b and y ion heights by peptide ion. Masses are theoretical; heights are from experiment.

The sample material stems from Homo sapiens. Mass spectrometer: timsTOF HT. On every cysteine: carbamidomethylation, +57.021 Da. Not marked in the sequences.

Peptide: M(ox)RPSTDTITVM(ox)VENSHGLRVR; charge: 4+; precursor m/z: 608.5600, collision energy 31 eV
m/z: 304.14 y: 55 label: b2
m/z: 488.23 y: 53 label: b4
m/z: 510.24 y: 64 label: b9(2+)
m/z: 583.82 y: 67 label: y10(2+)
m/z: 657.34 y: 100 label: y11(2+)
m/z: 704.30 y: 45 label: b6
m/z: 706.88 y: 70 label: y12(2+)
m/z: 757.40 y: 77 label: y13(2+)
m/z: 805.35 y: 88 label: b7
m/z: 918.43 y: 83 label: b8
m/z: 1001.47 y: 42 label: b18(2+)
m/z: 1019.48 y: 94 label: b9

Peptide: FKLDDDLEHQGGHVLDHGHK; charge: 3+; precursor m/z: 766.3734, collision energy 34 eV
m/z: 276.17 y: 44 label: b2
m/z: 389.25 y: 39 label: b3
m/z: 478.25 y: 100 label: y4
m/z: 504.28 y: 45 label: b4
m/z: 528.77 y: 23 label: y10(2+)
m/z: 557.26 y: 38 label: b9(2+)
m/z: 592.80 y: 55 label: y11(2+)
m/z: 593.28 y: 26 label: y5
m/z: 619.31 y: 33 label: b5
m/z: 621.29 y: 41 label: b10(2+)
m/z: 649.80 y: 62 label: b11(2+)
m/z: 661.33 y: 54 label: y12(2+)
m/z: 678.31 y: 24 label: b12(2+)
m/z: 706.36 y: 27 label: y6
m/z: 725.85 y: 16 label: y13(2+)
m/z: 734.34 y: 50 label: b6
m/z: 746.84 y: 37 label: b13(2+)
m/z: 782.39 y: 77 label: y14(2+)
m/z: 796.38 y: 37 label: b14(2+)
m/z: 805.43 y: 41 label: y7
m/z: 839.91 y: 52 label: y15(2+)
m/z: 847.42 y: 51 label: b7
m/z: 852.92 y: 29 label: b15(2+)
m/z: 897.42 y: 36 label: y16(2+)
m/z: 910.43 y: 100 label: b16(2+)
m/z: 954.93 y: 24 label: y17(2+)
m/z: 976.46 y: 21 label: b8
m/z: 978.96 y: 30 label: b17(2+)
m/z: 999.51 y: 58 label: y9
m/z: 1007.47 y: 22 label: b18(2+)
m/z: 1011.47 y: 88 label: y18(2+)
m/z: 1056.53 y: 28 label: y10
m/z: 1113.52 y: 20 label: b9

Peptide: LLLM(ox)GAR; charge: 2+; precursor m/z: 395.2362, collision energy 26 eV
m/z: 227.18 y: 15 label: b2
m/z: 303.18 y: 20 label: y3
m/z: 340.26 y: 10 label: b3
m/z: 450.21 y: 45 label: y4
m/z: 487.29 y: 11 label: b4
m/z: 563.30 y: 100 label: y5
m/z: 676.38 y: 33 label: y6

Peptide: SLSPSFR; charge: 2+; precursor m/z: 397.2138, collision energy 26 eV
m/z: 288.16 y: 6 label: b3
m/z: 322.19 y: 4 label: y2
m/z: 409.22 y: 16 label: y3
m/z: 506.27 y: 44 label: y4
m/z: 593.30 y: 100 label: y5
m/z: 706.39 y: 2 label: y6